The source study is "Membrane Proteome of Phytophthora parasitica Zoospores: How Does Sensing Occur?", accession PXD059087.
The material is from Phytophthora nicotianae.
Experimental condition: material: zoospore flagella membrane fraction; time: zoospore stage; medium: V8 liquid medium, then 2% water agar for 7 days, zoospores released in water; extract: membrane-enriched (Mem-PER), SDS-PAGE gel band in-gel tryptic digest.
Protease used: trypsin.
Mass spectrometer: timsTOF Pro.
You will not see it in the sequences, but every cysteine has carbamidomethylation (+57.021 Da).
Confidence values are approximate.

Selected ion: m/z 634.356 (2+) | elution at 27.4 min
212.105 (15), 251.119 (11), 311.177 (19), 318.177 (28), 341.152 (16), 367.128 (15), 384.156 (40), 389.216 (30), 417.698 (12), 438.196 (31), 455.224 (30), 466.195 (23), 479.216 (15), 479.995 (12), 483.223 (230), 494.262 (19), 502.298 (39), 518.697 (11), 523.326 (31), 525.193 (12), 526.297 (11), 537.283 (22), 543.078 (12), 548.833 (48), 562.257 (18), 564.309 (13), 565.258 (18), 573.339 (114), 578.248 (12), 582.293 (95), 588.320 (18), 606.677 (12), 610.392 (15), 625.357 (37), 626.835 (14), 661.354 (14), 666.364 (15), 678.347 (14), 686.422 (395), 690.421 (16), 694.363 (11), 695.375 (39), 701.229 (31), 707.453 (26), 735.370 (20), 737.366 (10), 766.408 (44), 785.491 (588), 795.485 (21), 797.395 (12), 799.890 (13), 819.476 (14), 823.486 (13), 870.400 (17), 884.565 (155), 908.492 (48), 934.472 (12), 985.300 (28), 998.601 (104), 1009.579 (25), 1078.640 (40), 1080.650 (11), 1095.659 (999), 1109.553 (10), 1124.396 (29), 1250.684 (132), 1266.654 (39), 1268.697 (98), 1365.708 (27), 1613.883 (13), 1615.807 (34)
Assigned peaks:
  318.177 y3 +GNK
  389.216 y4 +A
  502.298 y5 +L
  573.339 y6 +A
  686.422 y7 +I
  785.491 y8 +V
  884.565 y9 +V
  998.601 y10 +N
  1095.659 y11 +P
  384.156 b4
  483.223 b5 +V
  582.293 b6 +V
  695.375 b7 +I
  766.408 b8 +A
  1078.640 y11-NH3
  367.128 b4-NH3
  466.195 b5-NH3
  565.258 b6-NH3
  678.347 b7-NH3
  455.224 a5
  625.357 parent-H2O++
  212.105 PN internal
  523.326 PNVVI internal
Candidate: GDPNVVIALAGNK
Assignment confidence: secure
Next best: none close
PTMs: none | Elemental formula: C55H94N16O18 | Matched intensity: 74% | Bonds covered: 9 of 12 | Observed mass: 1266.697 Da